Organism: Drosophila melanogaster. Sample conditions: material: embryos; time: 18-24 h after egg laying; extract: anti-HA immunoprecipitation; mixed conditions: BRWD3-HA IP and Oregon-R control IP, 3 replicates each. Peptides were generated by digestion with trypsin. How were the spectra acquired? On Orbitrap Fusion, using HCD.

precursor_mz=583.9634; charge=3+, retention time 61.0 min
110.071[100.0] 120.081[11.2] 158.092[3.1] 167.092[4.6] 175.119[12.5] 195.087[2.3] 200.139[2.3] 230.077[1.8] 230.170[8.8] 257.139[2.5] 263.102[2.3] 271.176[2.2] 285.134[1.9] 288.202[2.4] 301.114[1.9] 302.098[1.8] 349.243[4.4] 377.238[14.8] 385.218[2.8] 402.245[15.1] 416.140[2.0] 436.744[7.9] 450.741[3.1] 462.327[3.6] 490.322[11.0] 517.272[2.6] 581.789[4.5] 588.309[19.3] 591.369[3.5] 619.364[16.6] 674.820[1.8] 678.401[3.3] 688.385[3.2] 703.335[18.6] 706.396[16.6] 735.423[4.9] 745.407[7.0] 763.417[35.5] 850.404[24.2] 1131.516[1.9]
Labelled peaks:
175.119 y_1
288.202 y_2
402.245 y_3
517.272 y_4
588.309 y_5
703.335 y_6
850.404 y_7
1131.516 y_10
377.238 b_1
490.322 b_2
619.364 b_3
706.396 b_4
763.417 b_5
450.741 b_6++
581.789 b_8++
674.820 b_10++
158.092 y_1-NH3
271.176 y_2-NH3
385.218 y_3-NH3
688.385 b_4-H2O
745.407 b_5-H2O
349.243 a_1
462.327 a_2
591.369 a_3
678.401 a_4
735.423 a_5
167.092 internal GH-CO
195.087 internal GH
230.077 internal DN
257.139 internal HF-CO
263.102 internal FD
285.134 internal HF
301.114 internal ADN
302.098 internal DAD
416.140 internal DADN
110.071 imm. H
120.081 imm. F
230.170 intact tag
Best candidate: (+229.16)-FIESGHFDADNIR 99%
Modified residues: a TMT 6/10/11-plex tag on the N-terminus | Elemental formula: C75[13C]4H117N20[15N]O24 | Explained intensity: 97% | Cleavages seen: 12 of 12 | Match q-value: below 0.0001 | Stretches of unproven order: none